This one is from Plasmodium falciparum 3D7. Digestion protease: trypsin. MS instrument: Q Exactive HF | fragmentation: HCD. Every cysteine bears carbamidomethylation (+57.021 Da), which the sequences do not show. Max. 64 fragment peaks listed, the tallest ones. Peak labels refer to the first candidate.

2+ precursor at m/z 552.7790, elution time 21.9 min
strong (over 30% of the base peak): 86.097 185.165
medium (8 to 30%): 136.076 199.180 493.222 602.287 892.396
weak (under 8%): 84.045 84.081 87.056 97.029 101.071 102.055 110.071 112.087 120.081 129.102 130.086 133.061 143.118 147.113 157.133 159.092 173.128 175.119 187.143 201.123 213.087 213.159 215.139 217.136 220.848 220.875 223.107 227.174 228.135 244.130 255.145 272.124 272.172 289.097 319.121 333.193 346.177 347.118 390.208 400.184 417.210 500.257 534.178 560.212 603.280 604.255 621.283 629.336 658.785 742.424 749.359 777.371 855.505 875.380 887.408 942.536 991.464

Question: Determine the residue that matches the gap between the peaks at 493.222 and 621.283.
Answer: The residue mass of glutamine (Q) is 128.059, which matches the gap of 128.061.

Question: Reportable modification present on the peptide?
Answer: No modifications to list.

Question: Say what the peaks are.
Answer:
y1+ +K 147.113
y2+ +W 333.193
y3+ +C 493.222
y4+ +Q 621.283
y6+ +GV 777.371
y7+ +D 892.396
y8+ +V 991.464
b2+ +IV 213.159
y1-H2O+ 129.102
y1-NH3+ 130.086
y4-NH3+ 604.255
a2+ 185.165
int(VQ) 228.135
int(VDG) 272.124
int(QC) 289.097
int(CW-CO) 319.121
int(CW) 347.118
int(DGVQ) 400.184
Q-NH3 immonium 84.045
K-NH3 immonium 84.081
L/I immonium 86.097
Q immonium 101.071
W immonium 159.092

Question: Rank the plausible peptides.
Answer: IVDGVQCWK
Confidence in the match: 99%

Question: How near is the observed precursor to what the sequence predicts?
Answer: The calculated m/z equals 552.7790; accordingly, the error equals +0.1 ppm.

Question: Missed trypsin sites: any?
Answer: None.